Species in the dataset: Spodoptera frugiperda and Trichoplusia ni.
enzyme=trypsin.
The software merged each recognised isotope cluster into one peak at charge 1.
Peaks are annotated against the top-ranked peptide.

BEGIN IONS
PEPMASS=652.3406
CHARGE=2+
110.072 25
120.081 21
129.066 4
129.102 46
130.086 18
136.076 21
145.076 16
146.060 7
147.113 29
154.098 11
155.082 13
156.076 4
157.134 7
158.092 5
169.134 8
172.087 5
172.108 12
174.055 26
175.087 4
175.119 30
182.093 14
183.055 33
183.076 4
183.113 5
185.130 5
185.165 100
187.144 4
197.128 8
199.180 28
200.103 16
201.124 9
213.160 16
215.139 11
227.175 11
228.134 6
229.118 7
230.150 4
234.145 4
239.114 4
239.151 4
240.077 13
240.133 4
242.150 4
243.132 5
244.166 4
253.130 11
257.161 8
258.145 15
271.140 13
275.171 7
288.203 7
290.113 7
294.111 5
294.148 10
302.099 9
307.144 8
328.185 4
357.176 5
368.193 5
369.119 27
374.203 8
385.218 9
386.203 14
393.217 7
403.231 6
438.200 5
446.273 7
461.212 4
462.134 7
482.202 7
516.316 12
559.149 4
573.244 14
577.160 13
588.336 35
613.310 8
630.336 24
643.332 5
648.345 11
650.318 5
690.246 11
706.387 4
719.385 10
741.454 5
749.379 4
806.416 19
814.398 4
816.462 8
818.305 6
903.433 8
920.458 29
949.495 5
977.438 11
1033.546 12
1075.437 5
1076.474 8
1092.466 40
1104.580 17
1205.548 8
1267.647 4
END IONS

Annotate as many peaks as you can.
y1 (175.119), y8 (920.458), y5-H2O (630.336), y7 (806.416), y10 (1104.580), b2 (200.103), internal ALNS (386.203), b2-H2O (182.093), b3 (271.140), y9 (1033.546), a2 (172.108), b3-H2O (253.130), y5 (648.345), y6 (719.385), y8-NH3 (903.433), y4 (446.273), y2 (288.203), y1-NH3 (158.092), precursor-H2O^2+ (643.332), b2-NH3 (183.076)

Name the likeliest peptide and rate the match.
QAALNSAW[Oxidation]SALR
Certainty: strong, 90%
Could also be: -

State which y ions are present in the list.
y1, y2, y4, y5, y6, y7, y8, y9 and y10.

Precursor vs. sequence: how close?
The calculated m/z comes out at 652.3413, for an error of -1.1 ppm.

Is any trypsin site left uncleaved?
Missed sites: 0.

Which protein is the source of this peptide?
Spectrin beta chain, non-erythrocytic 2 (LOC118267743, A0A9R0DMT1, Spodoptera frugiperda), residues 927 to 938.